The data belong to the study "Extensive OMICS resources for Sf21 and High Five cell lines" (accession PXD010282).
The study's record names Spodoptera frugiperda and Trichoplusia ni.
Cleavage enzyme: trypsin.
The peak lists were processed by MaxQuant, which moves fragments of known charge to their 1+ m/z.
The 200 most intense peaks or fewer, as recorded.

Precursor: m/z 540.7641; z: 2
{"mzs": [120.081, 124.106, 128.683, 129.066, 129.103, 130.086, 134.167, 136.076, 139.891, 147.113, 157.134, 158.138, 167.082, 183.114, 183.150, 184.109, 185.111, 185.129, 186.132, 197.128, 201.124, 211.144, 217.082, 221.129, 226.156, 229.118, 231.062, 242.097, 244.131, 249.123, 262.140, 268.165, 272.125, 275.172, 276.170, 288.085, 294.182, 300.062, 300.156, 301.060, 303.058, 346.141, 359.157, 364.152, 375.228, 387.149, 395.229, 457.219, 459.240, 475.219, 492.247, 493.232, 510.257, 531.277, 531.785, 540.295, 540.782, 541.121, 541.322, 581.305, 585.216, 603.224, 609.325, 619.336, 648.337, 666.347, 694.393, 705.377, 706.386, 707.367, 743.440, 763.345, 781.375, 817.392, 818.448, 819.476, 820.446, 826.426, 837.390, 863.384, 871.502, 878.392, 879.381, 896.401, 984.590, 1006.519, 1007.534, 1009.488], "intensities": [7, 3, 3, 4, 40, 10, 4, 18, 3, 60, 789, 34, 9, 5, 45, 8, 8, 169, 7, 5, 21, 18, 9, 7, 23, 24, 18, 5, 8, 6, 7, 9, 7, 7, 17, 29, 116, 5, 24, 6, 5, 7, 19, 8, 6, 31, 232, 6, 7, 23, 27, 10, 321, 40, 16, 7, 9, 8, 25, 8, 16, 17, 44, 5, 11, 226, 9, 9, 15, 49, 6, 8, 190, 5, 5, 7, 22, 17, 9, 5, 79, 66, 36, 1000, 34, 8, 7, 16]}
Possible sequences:
* AIDDGVN[Deamidated]TFK	confident
Elemental formula: C47H73N11O18; Monoisotopic mass: 1079.5135 Da; Precursor mass error: +0.1 ppm; Bond coverage: 9 of 9; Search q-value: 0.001; Residues the ladder does not order: none
Assigned peaks:
- 120.081: immonium F
- 129.103: y1-H2O
- 130.086: y1-NH3
- 147.113: y1
- 157.134: a2
- 158.138: a2 isotope
- 185.129: b2
- 186.132: b2 isotope
- 201.124: internal ID-CO
- 217.082: internal N[Deamidated]T
- 221.129: internal TF-CO
- 229.118: internal ID
- 231.062: internal DD
- 249.123: internal TF
- 272.125: internal DGV
- 276.170: y2-H2O
- 288.085: internal DDG
- 294.182: y2
- 300.156: b3
- 346.141: internal N[Deamidated]TF-H2O
- 364.152: internal N[Deamidated]TF
- 387.149: internal DDGV
- 395.229: y3
- 492.247: y4-H2O
- 493.232: y4-NH3
- 510.257: y4
- 609.325: y5
- 648.337: y6-H2O
- 666.347: y6
- 781.375: y7
- 878.392: y8-H2O
- 879.381: y8-NH3
- 896.401: y8
- 1009.488: y9